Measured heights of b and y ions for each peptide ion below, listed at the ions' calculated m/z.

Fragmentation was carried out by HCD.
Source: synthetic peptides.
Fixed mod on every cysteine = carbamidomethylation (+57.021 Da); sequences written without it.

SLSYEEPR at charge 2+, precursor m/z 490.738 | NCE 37
175.119 11.9 y1
201.123 28.5 b2
272.172 81.2 y2
288.155 4.1 b3
347.164 0.9 y5++
401.214 13.6 y3
530.257 29.0 y4
693.320 23.3 y5
780.352 100.0 y6
893.436 0.7 y7

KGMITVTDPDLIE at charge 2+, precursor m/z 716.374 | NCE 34
148.060 36.5 y1
261.145 84.8 y2
317.164 2.8 b3
374.229 5.5 y3
423.723 1.1 b8++
430.248 16.3 b4
472.250 3.8 b9++
529.763 4.7 b10++
531.296 7.9 b5
586.305 11.4 b11++
586.308 11.4 y5
630.364 22.5 b6
731.412 10.6 b7
846.439 62.3 b8
1058.519 100.0 b10
1171.603 64.3 b11
1284.687 2.1 b12

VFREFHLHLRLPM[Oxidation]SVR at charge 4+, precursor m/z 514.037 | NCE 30
175.119 10.8 y1
202.126 0.4 b3++
247.144 1.5 b2
274.187 2.8 y2
303.157 5.8 y5++
361.219 4.5 y3
375.550 41.2 y9+++
403.245 3.2 b3
408.711 69.2 b6++
413.245 38.4 y10+++
437.750 7.1 y7++
445.919 4.1 b10+++
458.931 12.6 y11+++
465.253 25.0 b7++
483.614 3.2 b11+++
494.292 53.6 y8++
507.954 39.5 y12+++
532.288 19.4 b4
533.783 10.2 b8++
550.968 1.8 y13+++
562.821 100.0 y9++
564.977 1.0 b13+++
590.325 2.1 b9++
593.987 3.4 b14+++
603.002 3.3 y14+++
605.308 3.1 y5
619.364 28.9 y10++
627.010 1.0 b15+++
652.025 9.5 y15+++
679.356 8.6 b5
687.893 1.3 y11++
816.415 22.3 b6
929.499 7.4 b7

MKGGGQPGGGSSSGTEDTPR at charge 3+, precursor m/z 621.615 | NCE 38
175.119 16.7 y1
260.143 16.1 b2
272.172 44.4 y2
280.136 1.8 b6++
317.164 1.8 b3
328.663 1.4 b7++
357.174 2.0 b8++
359.672 2.2 y6++
373.219 88.6 y3
385.684 2.1 b9++
414.195 3.3 b10++
488.246 62.9 y4
501.227 1.2 b12++
559.266 58.1 b6
573.254 2.0 b14++
617.289 63.9 y5
652.789 11.0 y14++
656.318 4.4 b7
688.299 1.2 b16++
713.340 8.7 b8
718.337 42.8 y6
770.361 7.1 b9
775.358 100.0 y7
827.383 18.4 b10
862.390 75.3 y8
914.415 10.4 b11
949.422 41.2 y9
1001.447 4.8 b12
1036.454 13.6 y10
1088.479 1.3 b13
1093.476 8.8 y11
1145.500 1.7 b14
1150.497 14.3 y12
1207.519 18.1 y13
1304.571 3.2 y14

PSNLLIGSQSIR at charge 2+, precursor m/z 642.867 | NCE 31
175.119 5.3 y1
185.092 9.4 b2
288.203 1.7 y2
299.135 38.8 b3
375.235 3.2 y3
412.219 42.9 b4
503.294 2.4 y4
525.303 22.2 b5
590.326 9.3 y5
638.387 5.1 b6
647.347 86.5 y6
695.409 0.3 b7
760.431 100.0 y7
873.515 70.6 y8
986.599 17.2 y9
1100.642 17.8 y10
1187.674 20.9 y11

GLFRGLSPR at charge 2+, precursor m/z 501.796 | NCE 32
171.113 26.0 b2
175.119 100.0 y1
272.172 15.6 y2
318.181 4.3 b3
343.209 6.5 y6++
359.204 20.3 y3
416.743 7.9 y7++
472.288 11.6 y4
473.285 6.0 y8++
474.282 13.8 b4

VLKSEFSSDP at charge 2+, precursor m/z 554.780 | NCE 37
116.071 100.0 y1
213.160 5.6 b2
231.098 17.1 y2
341.255 2.0 b3
428.287 5.2 b4
557.329 4.7 b5
704.398 3.9 b6
791.430 1.4 b7
878.462 0.9 b8
896.400 2.5 y8
993.489 3.8 b9
1009.484 1.0 y9

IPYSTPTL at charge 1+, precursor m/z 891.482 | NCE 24
211.144 5.3 b2
233.150 0.9 y2
330.202 32.5 y3
374.207 10.6 b3
431.250 11.1 y4
461.239 7.0 b4
518.282 6.9 y5
562.287 100.0 b5
659.340 1.6 b6
681.345 3.2 y6
760.388 13.2 b7
778.398 23.8 y7

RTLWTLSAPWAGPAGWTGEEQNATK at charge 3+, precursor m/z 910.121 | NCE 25
147.113 5.2 y1
248.160 11.7 y2
319.198 6.7 y3
371.240 4.7 b3
429.745 2.2 b7++
433.241 12.0 y4
465.264 3.3 b8++
489.230 2.7 y9++
513.790 18.3 b9++
557.319 10.0 b4
561.299 8.4 y5
582.270 8.9 y10++
606.830 10.3 b10++
610.781 2.6 y11++
642.348 20.1 b11++
658.367 6.2 b5
670.859 22.5 b12++
690.342 11.8 y6
694.826 91.5 y13++
719.385 6.9 b13++
723.336 68.8 y14++
754.904 6.0 b14++
758.855 17.0 y15++
771.451 19.4 b6
783.415 10.9 b15++
819.384 7.7 y7
858.483 17.1 b7
876.406 59.3 y8
900.421 55.0 y17++
926.978 7.5 b17++
929.520 100.0 b8
935.940 8.8 y18++
955.489 2.5 b18++
977.453 68.0 y9
979.456 6.7 y19++
1084.532 2.0 b20++
1163.533 25.9 y10
1212.652 22.2 b10
1220.554 40.3 y11
1283.690 43.1 b11
1291.591 7.2 y12
1340.711 46.5 b12
1388.644 27.3 y13
1445.666 32.7 y14
1508.801 5.1 b14
1516.703 7.2 y15
1565.822 5.3 b15
1799.835 2.8 y17